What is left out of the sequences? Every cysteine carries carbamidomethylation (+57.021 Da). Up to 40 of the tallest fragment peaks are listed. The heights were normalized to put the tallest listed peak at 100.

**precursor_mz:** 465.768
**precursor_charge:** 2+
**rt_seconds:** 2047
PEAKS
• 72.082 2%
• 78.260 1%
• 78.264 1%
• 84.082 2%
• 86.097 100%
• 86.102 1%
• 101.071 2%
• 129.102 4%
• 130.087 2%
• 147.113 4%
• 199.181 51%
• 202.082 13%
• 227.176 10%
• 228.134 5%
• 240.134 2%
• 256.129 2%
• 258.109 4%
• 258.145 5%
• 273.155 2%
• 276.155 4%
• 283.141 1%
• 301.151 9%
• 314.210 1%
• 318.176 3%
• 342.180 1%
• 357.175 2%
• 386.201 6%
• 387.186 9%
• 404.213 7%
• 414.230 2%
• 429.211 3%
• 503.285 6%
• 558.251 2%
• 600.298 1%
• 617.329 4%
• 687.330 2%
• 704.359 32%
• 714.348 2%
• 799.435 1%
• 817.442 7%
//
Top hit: LLSNVQEK (firm, 99%)
Modified residues: none
Chemical formula: C40H71N11O14
Calculated mass: 929.5182 Da
Intensity explained: 95%
Cleavages seen: 7 of 7
Interpreted peaks: 147.11 [y1], 276.16 [y2], 404.21 [y3], 503.29 [y4], 617.33 [y5], 704.36 [y6], 817.44 [y7], 227.18 [b2], 314.21 [b3], 129.10 [y1-H2O], 130.09 [y1-NH3], 258.15 [y2-H2O], 386.20 [y3-H2O], 387.19 [y3-NH3], 600.30 [y5-NH3], 687.33 [y6-NH3], 799.44 [y7-H2O], 199.18 [a2], 202.08 [internal-SN], 228.13 [internal-VQ], 258.11 [internal-QE], 283.14 [internal-SNV-H2O], 301.15 [internal-SNV], 342.18 [internal-NVQ], 357.18 [internal-VQE], 429.21 [internal-SNVQ], 72.08 [Imm-V], 84.08 [Imm-K-NH3], 86.10 [Imm-L/I], 101.07 [Imm-Q]

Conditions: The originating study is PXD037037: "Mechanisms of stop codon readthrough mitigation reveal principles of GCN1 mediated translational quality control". The study's record names Caenorhabditis elegans and Homo sapiens. The protease here was trypsin. The instrument in this experiment was Q Exactive HF; ions were fragmented by HCD.